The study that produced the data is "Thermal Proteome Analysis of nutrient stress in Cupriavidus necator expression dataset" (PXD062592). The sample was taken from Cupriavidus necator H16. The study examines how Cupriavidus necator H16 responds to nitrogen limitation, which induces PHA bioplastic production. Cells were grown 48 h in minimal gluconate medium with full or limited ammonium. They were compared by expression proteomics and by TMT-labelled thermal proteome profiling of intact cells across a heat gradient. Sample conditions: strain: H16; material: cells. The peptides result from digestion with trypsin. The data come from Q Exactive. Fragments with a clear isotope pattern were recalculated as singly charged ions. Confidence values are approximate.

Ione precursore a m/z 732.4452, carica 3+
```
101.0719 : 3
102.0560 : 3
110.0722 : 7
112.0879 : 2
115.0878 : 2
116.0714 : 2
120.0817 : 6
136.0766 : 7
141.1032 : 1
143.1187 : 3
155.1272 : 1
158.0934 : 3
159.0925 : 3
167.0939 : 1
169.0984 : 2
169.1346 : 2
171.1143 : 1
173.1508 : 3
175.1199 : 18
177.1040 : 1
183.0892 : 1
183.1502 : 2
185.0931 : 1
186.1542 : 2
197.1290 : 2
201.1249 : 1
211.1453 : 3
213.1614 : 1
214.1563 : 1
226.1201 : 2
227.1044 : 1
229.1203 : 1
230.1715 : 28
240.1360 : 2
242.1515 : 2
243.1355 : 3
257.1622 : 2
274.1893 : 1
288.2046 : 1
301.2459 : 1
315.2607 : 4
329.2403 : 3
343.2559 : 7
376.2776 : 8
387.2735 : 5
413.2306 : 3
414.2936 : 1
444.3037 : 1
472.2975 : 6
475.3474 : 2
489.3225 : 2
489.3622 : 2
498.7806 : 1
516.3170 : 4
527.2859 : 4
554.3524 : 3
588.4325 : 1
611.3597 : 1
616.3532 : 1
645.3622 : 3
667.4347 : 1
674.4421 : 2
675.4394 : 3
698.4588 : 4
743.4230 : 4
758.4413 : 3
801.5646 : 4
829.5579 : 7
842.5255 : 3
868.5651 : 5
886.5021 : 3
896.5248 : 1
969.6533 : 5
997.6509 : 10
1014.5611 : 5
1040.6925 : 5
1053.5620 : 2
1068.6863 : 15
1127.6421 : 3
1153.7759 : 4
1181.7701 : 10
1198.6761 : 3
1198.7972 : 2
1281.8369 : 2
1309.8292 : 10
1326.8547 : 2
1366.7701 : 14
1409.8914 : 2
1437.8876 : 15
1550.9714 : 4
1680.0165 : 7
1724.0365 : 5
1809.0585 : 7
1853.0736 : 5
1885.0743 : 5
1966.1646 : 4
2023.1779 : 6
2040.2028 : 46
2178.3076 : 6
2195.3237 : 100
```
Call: [TMT6plex]-IEK[TMT6plex]PAALQQLEEIVR (99%)
Modified residues: a TMT 6/10/11-plex tag on the N-terminus and a TMT 6/10/11-plex tag on K3 | Molecular formula: C93[13C]8H173N23[15N]2O28 | Mass error: +2.1 ppm | Intensity explained: 64% | Backbone bonds with an ion: 13 of 14 | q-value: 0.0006 | Protein match: Pyruvate kinase (pyk2, Q0K5R1) | Taxon: Cupriavidus necator | Observed mass: 2194.314 Da
Peak annotations:
Imm-Q: 101.0719
Imm-E: 102.0560
Imm-R-17: 112.0879
y1-17: 158.0934
y1: 175.1199
intact tag: 230.1715
int(PAA): 240.1360
y2-17: 257.1622
y2: 274.1893
a1: 315.2607
b1: 343.2559
y3: 387.2735
a2: 444.3037
b2: 472.2975
y8-18^2: 498.7806
y4: 516.3170
y5: 645.3622
y6: 758.4413
a3: 801.5646
b3: 829.5579
y7: 886.5021
b12-17^2: 896.5248
a5: 969.6533
b5: 997.6509
y8: 1014.5611
a6: 1040.6925
b6: 1068.6863
y9: 1127.6421
a7: 1153.7759
b7: 1181.7701
y10: 1198.6761
a8: 1281.8369
b8: 1309.8292
y12: 1366.7701
a9: 1409.8914
b9: 1437.8876
b10: 1550.9714
b11: 1680.0165
y13: 1724.0365
b12: 1809.0585
y14: 1853.0736
precursor: 2195.3237